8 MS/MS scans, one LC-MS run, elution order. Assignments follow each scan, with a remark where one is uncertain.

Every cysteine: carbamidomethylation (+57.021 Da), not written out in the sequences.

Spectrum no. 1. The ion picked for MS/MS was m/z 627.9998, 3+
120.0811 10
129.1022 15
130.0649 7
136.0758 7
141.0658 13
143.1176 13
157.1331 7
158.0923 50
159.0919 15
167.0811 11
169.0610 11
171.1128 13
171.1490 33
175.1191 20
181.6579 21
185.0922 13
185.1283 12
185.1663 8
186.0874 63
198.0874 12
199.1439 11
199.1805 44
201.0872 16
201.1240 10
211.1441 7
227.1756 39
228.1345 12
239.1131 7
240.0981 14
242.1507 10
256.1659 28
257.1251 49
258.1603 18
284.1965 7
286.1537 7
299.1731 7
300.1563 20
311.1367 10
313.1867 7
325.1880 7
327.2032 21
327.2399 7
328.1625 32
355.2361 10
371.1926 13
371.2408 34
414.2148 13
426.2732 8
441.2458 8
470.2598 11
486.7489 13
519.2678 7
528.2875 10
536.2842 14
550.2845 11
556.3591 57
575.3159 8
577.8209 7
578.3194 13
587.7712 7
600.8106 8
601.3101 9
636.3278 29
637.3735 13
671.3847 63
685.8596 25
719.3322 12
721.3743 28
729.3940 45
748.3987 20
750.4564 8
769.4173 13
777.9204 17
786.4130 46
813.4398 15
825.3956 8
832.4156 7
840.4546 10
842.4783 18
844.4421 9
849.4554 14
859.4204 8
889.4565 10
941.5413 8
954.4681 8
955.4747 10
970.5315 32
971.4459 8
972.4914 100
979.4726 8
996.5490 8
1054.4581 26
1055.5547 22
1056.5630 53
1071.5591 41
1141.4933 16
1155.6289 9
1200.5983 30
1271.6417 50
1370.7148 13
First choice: NAAALAVAEVWDN[+0.9840]GKPVR
Conf.: firm, 99%
Modifications: deamidation on N13
Monoisotopic mass: 1880.9745 Da
Error: +1.7 ppm
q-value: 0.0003
Taxon: Mycobacterium tuberculosis
Order not shown by the fragments: N1-A2, G14-K15, P16-V17
Fragment assignments: {"y1 +R": 175.1191, "y3 +PV": 371.2408, "y5 +GK": 556.3591, "y6 +N[+0.9840]": 671.3847, "y7 +D": 786.4130, "y8 +W": 972.4914, "y8^2+": 486.7489, "y9 +V": 1071.5591, "y9^2+": 536.2842, "y10 +E": 1200.5983, "y10^2+": 600.8106, "y11 +A": 1271.6417, "y11^2+": 636.3278, "y12 +V": 1370.7148, "y12^2+": 685.8596, "y13^2+ +A": 721.3743, "y14^2+ +L": 777.9204, "y15^2+ +A": 813.4398, "b2 +NA": 186.0874, "b3 +A": 257.1251, "b4 +A": 328.1625, "b5 +L": 441.2458, "y8-NH3": 955.4747, "b2-NH3": 169.0610, "b3-H2O": 239.1131, "b3-NH3": 240.0981, "b4-NH3": 311.1367, "a2": 158.0923, "int AV-CO": 143.1176, "int AL-CO": 157.1331, "int AV": 171.1128, "int AL": 185.1283, "int AE": 201.0872, "int AVA": 242.1507, "int AAL": 256.1659, "int VW-CO": 258.1603, "int LAV": 284.1965, "int VW": 286.1537, "int VAE": 300.1563, "int AAAL": 327.2032, "int ALAV": 355.2361, "int AVAE": 371.1926, "imm W": 159.0919, "y10^2+ M+1": 601.3101}

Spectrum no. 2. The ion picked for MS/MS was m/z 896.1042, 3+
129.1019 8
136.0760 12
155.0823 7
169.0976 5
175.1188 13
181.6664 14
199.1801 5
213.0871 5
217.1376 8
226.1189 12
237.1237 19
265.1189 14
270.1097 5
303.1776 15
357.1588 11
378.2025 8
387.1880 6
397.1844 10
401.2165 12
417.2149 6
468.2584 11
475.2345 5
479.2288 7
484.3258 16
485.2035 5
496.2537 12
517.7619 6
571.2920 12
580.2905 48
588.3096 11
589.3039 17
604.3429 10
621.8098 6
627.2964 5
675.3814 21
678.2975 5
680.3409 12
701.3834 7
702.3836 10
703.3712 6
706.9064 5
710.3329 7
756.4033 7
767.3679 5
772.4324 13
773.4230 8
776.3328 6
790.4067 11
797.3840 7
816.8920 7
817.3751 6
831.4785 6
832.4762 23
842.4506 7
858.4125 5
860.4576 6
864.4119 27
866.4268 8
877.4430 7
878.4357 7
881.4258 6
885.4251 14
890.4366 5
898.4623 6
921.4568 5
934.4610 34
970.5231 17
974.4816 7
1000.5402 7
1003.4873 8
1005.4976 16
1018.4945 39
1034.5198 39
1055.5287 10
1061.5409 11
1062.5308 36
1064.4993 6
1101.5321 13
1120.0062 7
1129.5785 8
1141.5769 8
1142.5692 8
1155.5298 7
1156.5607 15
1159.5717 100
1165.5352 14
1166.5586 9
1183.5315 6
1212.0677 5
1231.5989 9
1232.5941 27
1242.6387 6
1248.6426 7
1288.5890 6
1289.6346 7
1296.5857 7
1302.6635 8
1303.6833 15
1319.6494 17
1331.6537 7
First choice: LATM[+15.9949]GVIASYCLTEPGAGSDAGALSTR as its M+1 isotope
Conf.: firm, 99%
Modifications: oxidation on M4
Monoisotopic mass: 2684.2786 Da
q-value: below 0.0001
Taxon: Mycobacterium tuberculosis
Order not shown by the fragments: L1-V6, Y10-E14, G22-T26
Fragment assignments: {"y1 +R": 175.1188, "y6": 604.3429, "y7 +A": 675.3814, "y8 +D": 790.4067, "y9 +S": 877.4430, "y10 +G": 934.4610, "y11 +A": 1005.4976, "y12 +G": 1062.5308, "y13 +P": 1159.5717, "y13^2+": 580.2905, "b6": 589.3039, "b7 +I": 702.3836, "b8 +A": 773.4230, "b9 +S": 860.4576, "y8-NH3^2+": 387.1880, "b6-H2O": 571.2920, "b9-H2O": 842.4506, "b11-H2O": 1165.5352, "int PGA": 226.1189, "int M[+15.9949]GVI": 417.2149, "int PGAGSD": 485.2035, "imm Y": 136.0760}

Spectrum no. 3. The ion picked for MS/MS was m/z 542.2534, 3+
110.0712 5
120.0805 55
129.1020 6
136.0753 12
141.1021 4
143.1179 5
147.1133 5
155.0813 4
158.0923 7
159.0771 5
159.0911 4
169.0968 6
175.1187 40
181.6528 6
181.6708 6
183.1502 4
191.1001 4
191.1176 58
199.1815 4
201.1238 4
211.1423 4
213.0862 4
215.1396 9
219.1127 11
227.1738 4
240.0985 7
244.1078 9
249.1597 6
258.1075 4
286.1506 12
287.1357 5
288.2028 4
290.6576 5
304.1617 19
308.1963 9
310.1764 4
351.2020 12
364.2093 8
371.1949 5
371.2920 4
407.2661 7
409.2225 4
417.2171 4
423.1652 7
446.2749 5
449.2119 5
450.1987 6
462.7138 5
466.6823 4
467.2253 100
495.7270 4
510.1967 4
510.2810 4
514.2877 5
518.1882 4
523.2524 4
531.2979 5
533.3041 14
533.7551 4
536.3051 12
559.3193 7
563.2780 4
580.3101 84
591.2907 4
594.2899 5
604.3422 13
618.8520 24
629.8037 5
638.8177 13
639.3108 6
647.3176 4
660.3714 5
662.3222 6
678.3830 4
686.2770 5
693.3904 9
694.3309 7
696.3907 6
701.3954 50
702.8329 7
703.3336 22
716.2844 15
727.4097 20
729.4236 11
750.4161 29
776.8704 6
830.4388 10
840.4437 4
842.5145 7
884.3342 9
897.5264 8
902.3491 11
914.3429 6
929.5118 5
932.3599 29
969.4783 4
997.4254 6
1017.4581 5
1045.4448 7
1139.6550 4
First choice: AFESSLSEGLLYER and an aluminium ion in place of three protons (+23.958 Da), position not fixed by the fragments
Conf.: good, 90%
Taxon: Mycobacterium tuberculosis
Fragment assignments: {"y1 +R": 175.1187, "y2 +E": 304.1617, "y3 +Y": 467.2253, "y4 +L": 580.3101, "y4^2+": 290.6576, "y5 +L": 693.3904, "y6 +G": 750.4161, "y8^2+ +SE[+23.9581]": 495.7270, "b2 +AF": 219.1127, "b9": 932.3599, "b10 +L": 1045.4448, "y1-NH3": 158.0923, "y2-H2O": 286.1506, "y2-NH3": 287.1357, "y3-H2O": 449.2119, "y3-NH3": 450.1987, "y4-NH3": 563.2780, "b9-H2O": 914.3429, "a2": 191.1176, "int LL-CO": 199.1815, "int SL": 201.1238, "int LL": 227.1738, "imm F": 120.0805, "imm Y": 136.0753}

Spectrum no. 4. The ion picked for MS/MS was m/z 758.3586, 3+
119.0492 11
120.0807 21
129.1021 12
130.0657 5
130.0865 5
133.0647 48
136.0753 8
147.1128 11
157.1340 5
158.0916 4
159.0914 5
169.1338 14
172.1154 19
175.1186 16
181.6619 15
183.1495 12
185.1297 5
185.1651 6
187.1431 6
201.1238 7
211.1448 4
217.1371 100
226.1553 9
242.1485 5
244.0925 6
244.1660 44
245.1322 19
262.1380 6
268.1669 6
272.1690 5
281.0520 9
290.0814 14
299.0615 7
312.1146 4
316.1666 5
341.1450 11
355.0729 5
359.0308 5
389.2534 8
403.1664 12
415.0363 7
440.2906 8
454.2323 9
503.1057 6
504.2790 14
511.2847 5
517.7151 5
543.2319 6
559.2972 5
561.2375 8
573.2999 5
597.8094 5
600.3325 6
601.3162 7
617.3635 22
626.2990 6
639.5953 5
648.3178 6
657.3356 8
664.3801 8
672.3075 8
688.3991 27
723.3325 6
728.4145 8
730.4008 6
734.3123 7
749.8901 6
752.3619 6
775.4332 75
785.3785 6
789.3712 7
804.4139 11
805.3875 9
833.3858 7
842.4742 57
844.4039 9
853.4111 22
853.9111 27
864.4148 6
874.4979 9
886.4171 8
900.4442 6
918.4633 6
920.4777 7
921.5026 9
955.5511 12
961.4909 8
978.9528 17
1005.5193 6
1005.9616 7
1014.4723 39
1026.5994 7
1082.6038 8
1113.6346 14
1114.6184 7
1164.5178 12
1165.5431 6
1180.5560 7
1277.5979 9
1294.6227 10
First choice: MIAGEGLADHIDMNFGCPVPK as its M+1 isotope
Conf.: firm, 99%
Modifications: only the fixed ones
Monoisotopic mass: 2271.0486 Da
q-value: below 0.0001
Taxon: Mycobacterium tuberculosis
Order not shown by the fragments: M1-I2, G4-H10, D12-M13, G16-C17, P18-V19
Fragment assignments: {"y1 +K": 147.1128, "y2 +P": 244.1660, "y4 +PV": 440.2906, "y6 +GC": 657.3356, "y7 +F": 804.4139, "y8 +N": 918.4633, "y10 +DM": 1164.5178, "y11 +I": 1277.5979, "y18^2+": 978.9528, "y19^2+ +A": 1014.4723, "b2 +MI": 245.1322, "b3 +A": 316.1666, "y1-H2O": 129.1021, "y1-NH3": 130.0865, "y2-H2O": 226.1553, "b19-H2O^2+": 1005.9616, "a2": 217.1371, "precursor-NH3^3+": 752.3619, "int IAG": 242.1485, "int GEG": 244.0925, "imm F": 120.0807}

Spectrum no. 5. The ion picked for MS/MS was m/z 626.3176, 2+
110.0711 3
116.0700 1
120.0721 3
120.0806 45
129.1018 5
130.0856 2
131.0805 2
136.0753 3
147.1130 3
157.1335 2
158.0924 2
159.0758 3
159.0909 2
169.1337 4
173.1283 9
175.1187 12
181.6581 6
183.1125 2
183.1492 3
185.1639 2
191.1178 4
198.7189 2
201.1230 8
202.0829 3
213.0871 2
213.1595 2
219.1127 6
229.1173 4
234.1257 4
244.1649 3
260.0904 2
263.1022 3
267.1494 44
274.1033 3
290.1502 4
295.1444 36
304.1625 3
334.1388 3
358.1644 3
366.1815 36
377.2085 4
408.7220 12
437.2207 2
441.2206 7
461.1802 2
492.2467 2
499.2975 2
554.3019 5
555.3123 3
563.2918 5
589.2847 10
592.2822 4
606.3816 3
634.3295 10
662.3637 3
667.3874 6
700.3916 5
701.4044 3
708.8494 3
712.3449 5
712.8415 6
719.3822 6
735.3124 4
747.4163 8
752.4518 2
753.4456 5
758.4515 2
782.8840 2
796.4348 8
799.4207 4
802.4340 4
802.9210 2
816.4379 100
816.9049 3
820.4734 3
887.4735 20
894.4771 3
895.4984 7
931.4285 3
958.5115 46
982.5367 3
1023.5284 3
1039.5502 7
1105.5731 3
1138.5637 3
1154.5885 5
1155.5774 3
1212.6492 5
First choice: LDEFLAWTTR
Conf.: fair, 80%
Other possibilities: another sequence or form (speculative, 20%)
Fragment assignments: {"y1 +R": 175.1187, "y3 +TT": 377.2085, "y4 +W": 563.2918, "y5 +A": 634.3295, "y6 +L": 747.4163, "y7 +F": 894.4771, "y8 +E": 1023.5284, "y9 +D": 1138.5637, "b2 +LD": 229.1173, "b3 +E": 358.1644, "y1-NH3": 158.0924, "a2": 201.1230, "imm F": 120.0806, "imm W": 159.0909}

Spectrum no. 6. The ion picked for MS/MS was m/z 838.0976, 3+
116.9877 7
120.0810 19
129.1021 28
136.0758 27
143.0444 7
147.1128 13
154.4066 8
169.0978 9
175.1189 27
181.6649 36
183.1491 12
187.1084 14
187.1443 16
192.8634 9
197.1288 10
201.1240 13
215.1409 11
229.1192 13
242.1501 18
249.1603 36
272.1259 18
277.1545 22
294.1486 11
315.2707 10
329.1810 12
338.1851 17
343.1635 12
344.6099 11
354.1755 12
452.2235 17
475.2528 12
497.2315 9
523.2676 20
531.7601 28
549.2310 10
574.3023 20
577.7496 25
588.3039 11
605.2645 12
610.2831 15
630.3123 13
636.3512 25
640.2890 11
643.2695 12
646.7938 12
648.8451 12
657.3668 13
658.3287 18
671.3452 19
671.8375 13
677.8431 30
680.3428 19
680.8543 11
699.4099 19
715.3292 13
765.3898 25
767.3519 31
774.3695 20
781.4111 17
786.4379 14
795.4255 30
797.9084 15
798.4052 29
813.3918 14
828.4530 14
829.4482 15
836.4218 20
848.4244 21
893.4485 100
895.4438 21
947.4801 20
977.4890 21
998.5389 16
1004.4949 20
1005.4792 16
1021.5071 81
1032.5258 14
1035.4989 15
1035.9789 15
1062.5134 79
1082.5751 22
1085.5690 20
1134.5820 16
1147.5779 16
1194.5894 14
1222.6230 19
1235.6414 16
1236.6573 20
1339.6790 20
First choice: SGAIKFDEVDITTLQGAELANYR as its M+1 isotope
Conf.: firm, 99%
Modifications: none
Monoisotopic mass: 2510.2653 Da
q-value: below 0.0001
Taxon: Mycobacterium tuberculosis
Order not shown by the fragments: S1-I4, K5-E8
Fragment assignments: {"y1 +R": 175.1189, "y2 +Y": 338.1851, "y3 +N": 452.2235, "y4 +A": 523.2676, "y5 +L": 636.3512, "y6 +E": 765.3898, "y7 +A": 836.4218, "y8 +G": 893.4485, "y9 +Q": 1021.5071, "y10 +L": 1134.5820, "y11 +T": 1235.6414, "b4": 329.1810, "b8": 848.4244, "b9 +V": 947.4801, "b10 +D": 1062.5134, "b10^2+": 531.7601, "b11^2+ +I": 588.3039, "y9-NH3": 1004.4949, "b12-NH3^2+": 630.3123, "b13-H2O^2+": 680.3428, "int GAI": 242.1501, "imm F": 120.0810, "imm Y": 136.0758}

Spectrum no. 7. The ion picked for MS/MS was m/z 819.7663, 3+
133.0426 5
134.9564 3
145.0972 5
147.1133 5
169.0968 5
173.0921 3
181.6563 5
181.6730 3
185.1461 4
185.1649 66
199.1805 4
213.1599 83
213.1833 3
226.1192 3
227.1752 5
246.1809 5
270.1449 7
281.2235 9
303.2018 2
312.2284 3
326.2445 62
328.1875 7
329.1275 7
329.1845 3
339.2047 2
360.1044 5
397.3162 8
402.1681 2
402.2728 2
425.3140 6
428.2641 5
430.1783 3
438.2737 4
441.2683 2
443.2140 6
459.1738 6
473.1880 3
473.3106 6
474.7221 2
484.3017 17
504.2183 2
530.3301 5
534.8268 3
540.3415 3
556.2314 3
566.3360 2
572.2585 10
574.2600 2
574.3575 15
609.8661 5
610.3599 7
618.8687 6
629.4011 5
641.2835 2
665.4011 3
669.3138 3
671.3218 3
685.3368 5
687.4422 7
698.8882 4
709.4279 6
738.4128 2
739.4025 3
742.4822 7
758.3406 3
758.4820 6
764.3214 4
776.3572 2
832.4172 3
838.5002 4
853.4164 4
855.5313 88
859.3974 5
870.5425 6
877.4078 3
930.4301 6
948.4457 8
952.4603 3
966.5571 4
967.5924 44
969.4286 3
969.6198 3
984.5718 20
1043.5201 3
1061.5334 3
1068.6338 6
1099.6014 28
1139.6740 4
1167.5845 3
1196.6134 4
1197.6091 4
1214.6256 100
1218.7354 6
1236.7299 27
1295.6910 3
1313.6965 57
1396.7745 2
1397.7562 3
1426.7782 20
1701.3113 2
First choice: TAGSGEAW[+3.9949]LAICPATPQLVQVGVK
Conf.: good, 90%
Modifications: oxidation to kynurenine on W8
Monoisotopic mass: 2456.2733 Da
Error: +1.5 ppm
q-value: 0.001
Taxon: Mycobacterium tuberculosis
Order not shown by the fragments: T1-A2, G3-W8
Fragment assignments: {"y1 +K": 147.1133, "y2 +V": 246.1809, "y3 +G": 303.2018, "y4 +V": 402.2728, "y5 +Q": 530.3301, "y6 +V": 629.4011, "y7 +L": 742.4822, "y8 +Q": 870.5425, "y9 +P": 967.5924, "y9^2+": 484.3017, "y10 +T": 1068.6338, "y10^2+": 534.8268, "y11 +A": 1139.6740, "y12 +P": 1236.7299, "y12^2+": 618.8687, "y13 +C": 1396.7745, "y13^2+": 698.8882, "b2 +TA": 173.0921, "b8": 764.3214, "b9 +L": 877.4078, "b10 +A": 948.4457, "b11 +I": 1061.5334, "y12-H2O": 1218.7354, "y12-H2O^2+": 609.8661, "y12-NH3^2+": 610.3599, "b7-H2O": 556.2314, "b9-H2O": 859.3974, "b10-H2O": 930.4301, "b11-H2O": 1043.5201, "a2": 145.0972, "int PAT": 270.1449, "int CPA": 329.1275, "int PQL": 339.2047, "int CPAT": 430.1783, "int PQLV": 438.2737, "int PQLVQV": 665.4011, "imm C(cam)": 133.0426}

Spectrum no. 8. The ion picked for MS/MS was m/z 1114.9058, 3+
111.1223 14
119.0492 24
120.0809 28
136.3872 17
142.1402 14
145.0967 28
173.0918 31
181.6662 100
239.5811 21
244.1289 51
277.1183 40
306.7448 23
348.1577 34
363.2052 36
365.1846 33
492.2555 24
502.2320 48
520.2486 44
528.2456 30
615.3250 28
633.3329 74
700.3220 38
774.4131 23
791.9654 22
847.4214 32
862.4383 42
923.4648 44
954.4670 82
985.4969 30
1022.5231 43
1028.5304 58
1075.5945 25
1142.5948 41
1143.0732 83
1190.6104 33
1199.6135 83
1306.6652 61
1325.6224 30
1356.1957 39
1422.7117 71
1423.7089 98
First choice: TAAFEIVDVLGTAPDVHALPVGNAGNITAYW[+31.9898]K
Conf.: tentative, 40%
Other possibilities: another sequence or form (tentative, 60%)
Fragment assignments: {"y2 +W[+31.9898]K": 365.1846, "y3 +Y": 528.2456, "y5 +TA": 700.3220, "y12": 1325.6224, "y13 +P": 1422.7117, "b2 +TA": 173.0918, "b3 +A": 244.1289, "b5 +FE": 520.2486, "b6 +I": 633.3329, "b8 +VD": 847.4214, "y2-NH3": 348.1577, "y23-NH3^2+": 1190.6104, "b5-H2O": 502.2320, "b6-H2O": 615.3250, "b12-H2O": 1199.6135, "a2": 145.0967, "int FE": 277.1183, "imm F": 120.0809, "y13 M+1": 1423.7089}

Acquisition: Derived from Mycobacterium tuberculosis H37Rv. For digestion, trypsin was used. The experiment used Orbitrap Eclipse as its mass spectrometer.